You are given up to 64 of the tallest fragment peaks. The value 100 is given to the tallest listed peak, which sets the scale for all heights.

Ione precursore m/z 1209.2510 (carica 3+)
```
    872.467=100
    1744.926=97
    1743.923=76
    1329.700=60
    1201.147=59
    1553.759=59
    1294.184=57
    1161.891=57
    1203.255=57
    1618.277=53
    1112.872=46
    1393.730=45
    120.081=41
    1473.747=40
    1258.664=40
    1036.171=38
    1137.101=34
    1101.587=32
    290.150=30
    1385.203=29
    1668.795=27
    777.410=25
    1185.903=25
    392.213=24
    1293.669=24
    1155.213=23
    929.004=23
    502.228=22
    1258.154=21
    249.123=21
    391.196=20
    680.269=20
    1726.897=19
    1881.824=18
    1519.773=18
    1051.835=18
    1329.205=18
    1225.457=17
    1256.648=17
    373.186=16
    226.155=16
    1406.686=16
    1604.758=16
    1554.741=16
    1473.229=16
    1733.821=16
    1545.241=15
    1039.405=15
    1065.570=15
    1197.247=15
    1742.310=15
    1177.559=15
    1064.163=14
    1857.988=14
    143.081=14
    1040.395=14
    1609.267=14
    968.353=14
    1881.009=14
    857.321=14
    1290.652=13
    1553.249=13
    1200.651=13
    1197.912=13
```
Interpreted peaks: y4 (392.213), y8 (777.410), y12 (1290.652), y16 (1743.923), y16++ (872.467), y17++ +L (929.004), y19++ +C[Carbamidomethyl]L (1065.570), y22++ +KAA (1200.651), y23++ +D (1258.154), y24++ +A (1293.669), y25++ +A (1329.205), y26++ +Q[Deamidated] (1393.730), y27++ +C[Carbamidomethyl] (1473.747), y28++ +C[Carbamidomethyl] (1553.759), y29++ +E (1618.277), y30++ +T (1668.795), y30+++ (1112.872), y31++ +F (1742.310), y31+++ (1161.891), b2 +AA (143.081), b3 +F (290.150), b4 +T (391.196), b6 +EC[Carbamidomethyl] (680.269), b9 +C[Carbamidomethyl]Q[Deamidated]A (1040.395), y16-NH3 (1726.897), y26-NH3++ (1385.203), y28-NH3++ (1545.241), y31-NH3++ (1733.821), b4-H2O (373.186), b5-H2O (502.228), b29-NH3++ (1609.267), prec-H2O+++ (1203.255), internal PK (226.155), internal FT (249.123), immonium F (120.081), y23++ isotope (1258.664), y16 isotope (1744.926)
Top hit: AAFTEC[Carbamidomethyl]C[Carbamidomethyl]Q[Deamidated]AADKAAC[Carbamidomethyl]LLPKLDELRDEGKASSAK
Confidence in the match: 85%
Not ruled out: AAFTEC[Carbamidomethyl]C[Carbamidomethyl]QAADKAAC[Carbamidomethyl]LLPKLDELRDEGKASSAK picked at isotope +1 (prob. 10%)
Deamidation and a 13C precursor both add about 1 Da.
Elemental formula: C151H249N43O54S3 | Monoisotopic mass: 3624.7222 Da | Protein match: Albumin (ALB, P02768) | Neutral mass: 3624.731 Da

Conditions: The sample was sourced from Homo sapiens. Recorded for this sample: clinical group: histologically normal; time: fetal; material: gut; extract: basic reversed-phase peptide fractionation; method: basic reversed-phase fractionation, LTQ Orbitrap Elite; fraction: 21. Cleaved with trypsin. MS2 fragmentation method: HCD.